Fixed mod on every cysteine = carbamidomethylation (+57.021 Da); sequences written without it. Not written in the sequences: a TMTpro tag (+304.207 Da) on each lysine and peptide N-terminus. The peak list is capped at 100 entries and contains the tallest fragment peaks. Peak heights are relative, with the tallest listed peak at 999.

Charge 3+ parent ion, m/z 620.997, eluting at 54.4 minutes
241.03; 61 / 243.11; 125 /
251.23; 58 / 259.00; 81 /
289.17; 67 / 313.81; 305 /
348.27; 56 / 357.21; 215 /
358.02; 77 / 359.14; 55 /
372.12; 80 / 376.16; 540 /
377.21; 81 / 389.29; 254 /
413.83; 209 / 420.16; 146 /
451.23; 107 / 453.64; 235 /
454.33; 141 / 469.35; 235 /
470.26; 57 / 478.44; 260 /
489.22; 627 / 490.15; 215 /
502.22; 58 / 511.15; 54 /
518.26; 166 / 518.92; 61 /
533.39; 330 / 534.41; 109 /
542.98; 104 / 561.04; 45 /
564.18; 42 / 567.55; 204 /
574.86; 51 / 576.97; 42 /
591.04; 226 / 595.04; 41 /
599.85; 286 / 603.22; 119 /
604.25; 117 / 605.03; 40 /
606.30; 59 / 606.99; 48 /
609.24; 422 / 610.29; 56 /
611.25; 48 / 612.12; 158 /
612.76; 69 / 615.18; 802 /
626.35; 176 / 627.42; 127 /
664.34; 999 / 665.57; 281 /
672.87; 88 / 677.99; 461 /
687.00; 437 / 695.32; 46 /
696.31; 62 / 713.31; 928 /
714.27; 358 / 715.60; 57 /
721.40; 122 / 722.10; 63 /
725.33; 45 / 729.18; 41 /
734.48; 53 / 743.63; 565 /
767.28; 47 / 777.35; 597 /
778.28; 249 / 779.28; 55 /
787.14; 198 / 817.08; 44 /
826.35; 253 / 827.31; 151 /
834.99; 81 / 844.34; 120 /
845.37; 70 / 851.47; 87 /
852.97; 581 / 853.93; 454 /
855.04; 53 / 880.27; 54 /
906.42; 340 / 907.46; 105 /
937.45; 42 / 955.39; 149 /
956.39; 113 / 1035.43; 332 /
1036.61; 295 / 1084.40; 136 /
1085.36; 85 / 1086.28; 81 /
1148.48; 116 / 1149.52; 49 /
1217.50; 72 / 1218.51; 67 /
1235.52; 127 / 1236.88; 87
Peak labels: 289.17 y2 +NR; 376.16 y3 +S; 489.22 y4 +L; 626.35 y5 +H; 313.81 y5(2+); 713.31 y6 +S; 357.21 y6(2+); 826.35 y7 +L; 413.83 y7(2+); 955.39 y8 +E; 478.44 y8(2+); 1084.40 y9 +E; 542.98 y9(2+); 721.40 y12(2+) +IML; 420.16 b1 +D; 533.39 b2 +I; 664.34 b3 +M; 777.35 b4 +L; 906.42 b5 +E; 1035.43 b6 +E; 518.26 b6(2+); 1148.48 b7 +L; 574.86 b7(2+); 1235.52 b8 +S; 687.00 b9(2+) +H; 743.63 b10(2+) +L; 787.14 b11(2+) +S; 844.34 b12(2+) +N; 695.32 y6-H2O; 696.31 y6-NH3; 937.45 y8-H2O; 469.35 y8-H2O(2+); 677.99 b9-H2O(2+); 834.99 b12-H2O(2+); 609.24 b8-H2O(2+) or y5-NH3; 615.18 p-H2O(3+); 377.21 y3 M+1; 490.15 y4 M+1; 534.41 b2 M+1; 714.27 y6 M+1; 778.28 b4 M+1; 827.31 y7 M+1; 907.46 b5 M+1; 956.39 y8 M+1; 1085.36 y9 M+1; 1149.52 b7 M+1
Rank 1: DIMLEELSHLSNR
Estimated probability: 99%
PTMs: only the fixed ones
Theoretical neutral mass: 1859.9736 Da
Explained intensity: 67%
Cleavages seen: 12 of 12
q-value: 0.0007
Precursor neutral mass: 1859.969 Da
Order not fixed by the main ion series: none

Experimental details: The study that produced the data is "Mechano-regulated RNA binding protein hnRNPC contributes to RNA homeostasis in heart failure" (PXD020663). This sample is of Homo sapiens origin. Peptides were produced with trypsin as the protease. Data were collected with CID fragmentation on Orbitrap Fusion Lumos. Expect fragment mass errors of up to 0.5 m/z.